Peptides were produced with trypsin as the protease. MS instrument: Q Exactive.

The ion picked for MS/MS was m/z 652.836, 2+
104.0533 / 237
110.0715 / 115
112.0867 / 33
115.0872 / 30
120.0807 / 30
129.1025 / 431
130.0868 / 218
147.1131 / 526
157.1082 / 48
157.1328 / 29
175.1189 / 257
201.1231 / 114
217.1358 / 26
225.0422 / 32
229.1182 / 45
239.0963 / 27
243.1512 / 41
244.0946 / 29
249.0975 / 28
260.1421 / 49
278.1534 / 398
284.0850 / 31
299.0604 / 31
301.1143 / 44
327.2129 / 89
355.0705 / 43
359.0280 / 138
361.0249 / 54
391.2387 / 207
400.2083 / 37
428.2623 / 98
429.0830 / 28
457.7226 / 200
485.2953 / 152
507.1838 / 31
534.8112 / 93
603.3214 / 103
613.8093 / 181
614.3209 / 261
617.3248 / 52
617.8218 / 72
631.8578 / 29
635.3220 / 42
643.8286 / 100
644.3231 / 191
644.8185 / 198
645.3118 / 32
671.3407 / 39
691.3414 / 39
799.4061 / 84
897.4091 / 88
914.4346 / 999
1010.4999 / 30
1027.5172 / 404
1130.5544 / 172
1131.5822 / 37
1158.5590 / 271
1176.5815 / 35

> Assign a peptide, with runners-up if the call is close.
RAVTGEGQDLMK, high

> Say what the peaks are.
104.0533 (M immonium) | 112.0867 (R-17 immonium) | 129.1025 (y1-18) | 130.0868 (y1-17) | 147.1131 (y1) | 201.1231 (internal VT) | 229.1182 (internal DL) | 244.0946 (internal QD) | 260.1421 (y2-18) | 278.1534 (y2) | 301.1143 (internal GQD) | 327.2129 (b3) | 391.2387 (y3) | 400.2083 (b8^2) | 428.2623 (b4) | 457.7226 (b9^2) | 614.3209 (b6) | 643.8286 (p-18^2) | 644.3231 (p-17^2) | 671.3407 (b7) | 691.3414 (y6) | 799.4061 (b8) | 897.4091 (b9-17) | 914.4346 (b9) | 1010.4999 (b10-17) | 1027.5172 (b10) | 1130.5544 (y11-18) | 1158.5590 (b11)